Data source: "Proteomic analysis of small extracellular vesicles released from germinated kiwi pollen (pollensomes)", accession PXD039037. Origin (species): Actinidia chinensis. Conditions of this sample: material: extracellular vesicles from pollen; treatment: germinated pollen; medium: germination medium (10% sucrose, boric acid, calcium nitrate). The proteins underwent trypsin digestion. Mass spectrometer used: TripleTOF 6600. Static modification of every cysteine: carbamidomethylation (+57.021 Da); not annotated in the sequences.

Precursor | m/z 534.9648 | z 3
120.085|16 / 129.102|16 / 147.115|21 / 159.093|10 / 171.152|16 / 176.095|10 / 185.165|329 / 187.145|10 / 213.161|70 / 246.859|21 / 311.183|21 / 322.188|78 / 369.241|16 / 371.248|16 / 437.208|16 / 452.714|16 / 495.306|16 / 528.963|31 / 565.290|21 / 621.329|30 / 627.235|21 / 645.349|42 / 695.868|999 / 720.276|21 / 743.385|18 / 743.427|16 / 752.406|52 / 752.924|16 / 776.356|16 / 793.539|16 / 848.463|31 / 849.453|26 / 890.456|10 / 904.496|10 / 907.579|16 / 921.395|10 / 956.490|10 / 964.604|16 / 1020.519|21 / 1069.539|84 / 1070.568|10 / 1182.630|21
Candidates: {"VITIRPLNMQDFR": "99%"}
PTMs: none
Elemental formula: C71H119N21O19S
Calculated monoisotopic mass: 1601.8712 Da
Explained intensity: 73%
Bonds covered: 7 of 12
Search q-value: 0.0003
Organism: Actinidia chinensis
Annotation: 695.868 (y11++), 185.165 (a2), 322.188 (y2), 213.161 (b2), 752.406 (y12++), 645.349 (y10++), 528.963 (parent-H2O+++), 437.208 (y3), 793.539 (b7), 907.579 (b8)